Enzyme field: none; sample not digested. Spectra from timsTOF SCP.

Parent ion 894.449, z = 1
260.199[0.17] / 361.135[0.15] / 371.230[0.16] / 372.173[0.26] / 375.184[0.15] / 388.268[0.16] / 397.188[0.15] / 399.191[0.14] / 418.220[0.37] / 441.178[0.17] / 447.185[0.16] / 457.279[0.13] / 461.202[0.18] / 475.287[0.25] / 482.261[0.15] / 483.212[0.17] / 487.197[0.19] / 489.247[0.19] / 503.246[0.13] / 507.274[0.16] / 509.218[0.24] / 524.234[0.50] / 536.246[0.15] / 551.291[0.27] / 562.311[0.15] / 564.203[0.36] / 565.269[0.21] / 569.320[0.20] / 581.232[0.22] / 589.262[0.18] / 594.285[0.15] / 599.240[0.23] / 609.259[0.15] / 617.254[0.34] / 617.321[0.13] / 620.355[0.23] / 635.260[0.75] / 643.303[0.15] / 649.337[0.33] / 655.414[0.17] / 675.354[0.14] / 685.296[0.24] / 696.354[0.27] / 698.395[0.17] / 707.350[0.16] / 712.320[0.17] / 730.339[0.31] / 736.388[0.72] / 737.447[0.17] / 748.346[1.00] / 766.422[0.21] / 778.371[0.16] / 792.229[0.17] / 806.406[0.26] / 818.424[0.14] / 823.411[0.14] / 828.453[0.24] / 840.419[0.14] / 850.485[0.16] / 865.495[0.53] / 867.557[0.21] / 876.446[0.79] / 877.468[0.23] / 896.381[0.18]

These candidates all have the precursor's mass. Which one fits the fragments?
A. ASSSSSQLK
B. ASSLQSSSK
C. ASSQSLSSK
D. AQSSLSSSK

Answer A: ASSSSSQLK. Matched b and y fragment ions: 9 for A, 4 for B, 5 for C and 2 for D.

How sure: almost certain
Labelled peaks: 260.199 = y2 | 388.268 = y3 | 457.279 = y4-H2O | 475.287 = y4 | 562.311 = y5 | 617.254 = b7-H2O | 635.260 = b7 | 649.337 = y6 | 730.339 = b8-H2O | 736.388 = y7 | 748.346 = b8 | 806.406 = y8-NH3 | 823.411 = y8 | 876.446 = p-H2O